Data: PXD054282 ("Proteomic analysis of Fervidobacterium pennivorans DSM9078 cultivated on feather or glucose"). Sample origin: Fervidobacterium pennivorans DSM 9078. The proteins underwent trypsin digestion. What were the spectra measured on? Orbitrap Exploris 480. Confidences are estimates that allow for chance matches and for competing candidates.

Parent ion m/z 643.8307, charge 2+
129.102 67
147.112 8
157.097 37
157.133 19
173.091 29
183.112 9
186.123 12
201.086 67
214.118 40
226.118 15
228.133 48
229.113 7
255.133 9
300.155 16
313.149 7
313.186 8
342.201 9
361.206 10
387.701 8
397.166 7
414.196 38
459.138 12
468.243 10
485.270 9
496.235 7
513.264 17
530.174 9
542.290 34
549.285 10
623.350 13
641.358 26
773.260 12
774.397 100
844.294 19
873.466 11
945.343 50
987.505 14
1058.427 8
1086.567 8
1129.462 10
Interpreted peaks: 361.21: y3 | 549.29: y5 | 774.40: y7 | 387.70: y7^2+ | 873.47: y8 | 987.51: y9 | 1086.57: y10 | 201.09: b2 | 300.16: b3 | 414.20: b4 | 513.26: b5 | 397.17: b4-NH3 | 496.24: b5-NH3 | 173.09: a2 | 485.27: a5 | 186.12: int VN-CO | 214.12: int VN | 226.12: int PQ | 313.15: int PQS | 313.19: int VNV | 542.29: int PQSTK | 641.36: int PQSTKV
ID: AEVNVPQSTKVD
Estimated probability: 99%
PTMs: none
Molecular formula: C54H91N15O21
Calculated monoisotopic mass: 1285.6514 Da
Precursor error: -3.5 ppm
Matched intensity: 58%
Backbone bonds with an ion: 6 of 11
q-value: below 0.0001
Residues whose order the peaks leave open: A1-E2, P6-Q7, S8-T9, K10-D12